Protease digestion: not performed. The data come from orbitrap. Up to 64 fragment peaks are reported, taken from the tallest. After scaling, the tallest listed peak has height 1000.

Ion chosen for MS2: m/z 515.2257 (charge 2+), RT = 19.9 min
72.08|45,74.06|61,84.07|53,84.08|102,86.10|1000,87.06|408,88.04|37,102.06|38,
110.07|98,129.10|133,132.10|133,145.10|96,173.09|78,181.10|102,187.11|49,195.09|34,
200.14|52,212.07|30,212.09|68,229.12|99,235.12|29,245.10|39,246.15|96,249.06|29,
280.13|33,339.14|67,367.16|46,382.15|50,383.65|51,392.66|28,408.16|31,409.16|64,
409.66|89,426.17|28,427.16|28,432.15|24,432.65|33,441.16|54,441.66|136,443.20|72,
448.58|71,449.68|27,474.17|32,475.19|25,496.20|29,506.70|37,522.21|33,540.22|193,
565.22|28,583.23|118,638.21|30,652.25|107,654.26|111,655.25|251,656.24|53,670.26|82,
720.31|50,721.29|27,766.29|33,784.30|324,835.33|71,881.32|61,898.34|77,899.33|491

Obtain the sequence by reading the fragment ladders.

Since the precursor at m/z 515.2257 has charge 2+, its neutral mass is 1028.437 Da.

b series, N-terminal residue first, counted from a proton (1.007):
b2 245.10: +244.09 = a gap (could be M(+15.99) + P, in either order)
b3 382.15: +137.05 = H
b ion 496.20: +114.05 = possibly N, or G + G
b ion 583.23: +87.03 = S
b ion 670.26: +87.03 = S
b ion 784.30: +114.04 = N
b ion 898.34: +114.04 = N
Final b -> MH+ less water: 113.09 = L/I

From these steps alone: [244.09 Da]H[114.05 Da]SSNNL. Leu and Ile weigh the same, so both are written L.

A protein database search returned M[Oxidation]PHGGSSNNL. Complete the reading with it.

- M[Oxidation]P: calculated 244.088, observed 244.09
- GG: calculated 114.043, observed 114.05
The whole peptide comes to 1028.435 Da, against 1028.437 measured.

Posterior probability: 99%
Ions assigned: 86.10 (imm L/I) | 87.06 (imm N) | 784.30 (b8) | 132.10 (y1) | 583.23 (b6) | 652.25 (b7-H2O) | 181.10 (b2-CH4SO) | 229.12 (y2-NH3) | 110.07 (imm H) | 246.15 (y2) | 670.26 (b7) | 898.34 (b9) | 339.14 (int HGGS) | 881.32 (b9-NH3) | 441.16 (b9-NH3²⁺) | 383.65 (b8-H2O²⁺) | 382.15 (b3) | 245.10 (b2) | 506.70 (precursor-NH3²⁺) | 195.09 (int HG) | 766.29 (b8-H2O) | 235.12 (int PH) | 496.20 (b5) | 392.66 (b8²⁺) | 565.22 (b6-H2O) | 449.68 (b9²⁺)